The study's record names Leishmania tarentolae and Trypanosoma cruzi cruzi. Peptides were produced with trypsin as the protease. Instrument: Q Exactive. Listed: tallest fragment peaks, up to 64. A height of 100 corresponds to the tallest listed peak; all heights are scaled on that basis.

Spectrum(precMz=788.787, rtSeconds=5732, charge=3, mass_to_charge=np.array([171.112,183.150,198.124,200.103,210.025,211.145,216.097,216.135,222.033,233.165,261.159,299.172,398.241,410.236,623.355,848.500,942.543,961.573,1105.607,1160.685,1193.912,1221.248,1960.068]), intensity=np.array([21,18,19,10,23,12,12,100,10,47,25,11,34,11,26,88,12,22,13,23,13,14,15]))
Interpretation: LFSKPIAQGYVAQLPKPQPGPK
Confidence in the match: 0.90
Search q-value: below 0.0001; Protein match: Uncharacterized protein (LtaPh_2207100, A0A640KHK3); Position in protein: 10-31; Observed mass: 2363.339 Da; Order not fixed by the main ion series: L1-F2, S3-G9, A12-Q13, P15-K16, P17-Q18, P19-K22
Interpreted peaks: int. SK at 216.135, y8 at 848.500, a2 at 233.165, y4 at 398.241, y6 at 623.355, b2 at 261.159, y11 at 1160.685, y9 at 961.573, int. VA at 171.112, int. SK-H2O at 198.124, int. PI-CO at 183.150, b10 at 1105.607, b9 at 942.543, int. PI at 211.145, int. VAQ at 299.172, int. AQ at 200.103